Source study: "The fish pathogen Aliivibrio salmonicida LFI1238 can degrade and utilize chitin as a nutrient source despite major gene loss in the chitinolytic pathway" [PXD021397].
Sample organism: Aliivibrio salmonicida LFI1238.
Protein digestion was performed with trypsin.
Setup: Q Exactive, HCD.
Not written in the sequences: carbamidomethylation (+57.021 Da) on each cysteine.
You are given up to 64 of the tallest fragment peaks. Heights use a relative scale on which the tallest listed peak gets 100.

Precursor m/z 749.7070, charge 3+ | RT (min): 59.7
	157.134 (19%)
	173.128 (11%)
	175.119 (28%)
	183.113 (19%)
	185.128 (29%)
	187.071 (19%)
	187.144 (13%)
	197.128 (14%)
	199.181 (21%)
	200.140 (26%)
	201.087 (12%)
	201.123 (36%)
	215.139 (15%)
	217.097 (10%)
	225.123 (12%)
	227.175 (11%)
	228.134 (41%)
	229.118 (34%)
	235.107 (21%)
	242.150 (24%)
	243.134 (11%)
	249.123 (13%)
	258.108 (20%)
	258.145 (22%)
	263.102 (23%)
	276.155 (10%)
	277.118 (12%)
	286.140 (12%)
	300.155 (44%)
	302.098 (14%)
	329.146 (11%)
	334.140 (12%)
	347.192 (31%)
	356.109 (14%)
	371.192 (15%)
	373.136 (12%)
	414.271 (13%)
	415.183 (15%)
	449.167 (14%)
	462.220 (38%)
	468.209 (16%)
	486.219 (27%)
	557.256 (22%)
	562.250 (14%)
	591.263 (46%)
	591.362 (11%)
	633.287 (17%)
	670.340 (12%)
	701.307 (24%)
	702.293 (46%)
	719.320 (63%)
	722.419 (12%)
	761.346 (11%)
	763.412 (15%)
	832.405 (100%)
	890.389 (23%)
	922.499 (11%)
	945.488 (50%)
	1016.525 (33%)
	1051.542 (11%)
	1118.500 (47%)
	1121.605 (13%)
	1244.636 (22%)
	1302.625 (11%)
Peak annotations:
276.155	y2 +EK
347.192	y3 +A
462.220	y4 +D
591.263	y5 +E
719.320	y6 +Q
832.405	y7 +L
945.488	y8 +L
1016.525	y9 +A
1244.636	y11 +DL
263.102	b2 +FD
449.167	b4 +GE
562.250	b5 +L
633.287	b6 +A
761.346	b7 +Q
890.389	b8 +E
1118.500	b10 +ID
1302.625	b12 +LA
258.145	y2-H2O
701.307	y6-H2O
702.293	y6-NH3
235.107	a2
157.134	internal LA-CO
185.128	internal LA
187.071	internal GE
199.181	internal LL-CO
201.087	internal AE
201.123	internal ID-CO
215.139	internal EL-CO
225.123	internal EL-H2O
227.175	internal LL
229.118	internal ID
242.150	internal LQ
243.134	internal EL
258.108	internal QE
300.155	internal GEL
302.098	internal DGE
329.146	internal AQE
371.192	internal QEI
373.136	internal QED
415.183	internal DGEL
486.219	internal QEID
Leading candidate: FDGELAQEIDLALLQEDAEK, near certain, 99%
Molecular formula: C98H155N23O37
Mass error: +1.7 ppm
Backbone bonds with an ion: 16 of 19
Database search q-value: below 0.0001
Source protein: Glycine--tRNA ligase beta subunit (glyS, B6EGT3)
Protein's organism: Aliivibrio salmonicida